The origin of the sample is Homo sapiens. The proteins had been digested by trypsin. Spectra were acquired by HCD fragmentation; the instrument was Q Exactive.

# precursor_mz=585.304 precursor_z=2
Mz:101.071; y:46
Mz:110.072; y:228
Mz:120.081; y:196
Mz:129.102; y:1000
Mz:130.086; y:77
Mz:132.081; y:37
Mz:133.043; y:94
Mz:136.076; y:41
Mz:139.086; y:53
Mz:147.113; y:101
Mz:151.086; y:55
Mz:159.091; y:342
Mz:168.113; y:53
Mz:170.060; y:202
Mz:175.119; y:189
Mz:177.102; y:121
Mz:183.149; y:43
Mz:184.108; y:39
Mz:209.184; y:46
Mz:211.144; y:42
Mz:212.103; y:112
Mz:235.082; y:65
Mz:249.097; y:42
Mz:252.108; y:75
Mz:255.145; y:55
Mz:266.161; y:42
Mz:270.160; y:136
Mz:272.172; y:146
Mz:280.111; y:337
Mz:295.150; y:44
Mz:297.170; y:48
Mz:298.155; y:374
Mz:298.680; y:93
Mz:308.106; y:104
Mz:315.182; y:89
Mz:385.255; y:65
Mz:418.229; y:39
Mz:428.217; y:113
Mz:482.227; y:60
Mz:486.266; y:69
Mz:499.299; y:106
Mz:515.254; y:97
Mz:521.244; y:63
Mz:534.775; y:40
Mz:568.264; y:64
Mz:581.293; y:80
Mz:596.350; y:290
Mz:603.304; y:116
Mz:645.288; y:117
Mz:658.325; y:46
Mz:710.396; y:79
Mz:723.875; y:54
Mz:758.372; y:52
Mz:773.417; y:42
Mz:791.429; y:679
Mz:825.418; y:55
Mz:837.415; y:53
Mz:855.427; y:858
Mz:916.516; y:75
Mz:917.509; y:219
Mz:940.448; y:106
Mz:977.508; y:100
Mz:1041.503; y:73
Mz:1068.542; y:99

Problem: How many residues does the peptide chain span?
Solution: Length: 9 residues.

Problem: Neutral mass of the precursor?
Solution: A neutral mass of 1168.593 Da follows from (m/z − 1.00728) × 2.

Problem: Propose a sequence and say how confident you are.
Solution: KWPLYM[+15.9949]STK (almost certain, 99%)

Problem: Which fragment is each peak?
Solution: 129.102: y1-H2O | 130.086: y1-NH3 | 136.076: imm(Y) | 147.113: y1 | 159.091: imm(W) | 297.170: b2-H2O | 298.155: b2-NH3 | 315.182: b2 | 418.229: y4-CH4SO | 428.217: y7²⁺ | 482.227: y4 | 521.244: int PLYM[+15.9949] | 581.293: y5-CH4SO | 645.288: y5 | 758.372: y6 | 791.429: y7-CH4SO | 837.415: y7-H2O | 855.427: y7 | 977.508: y8-CH4SO | 1041.503: y8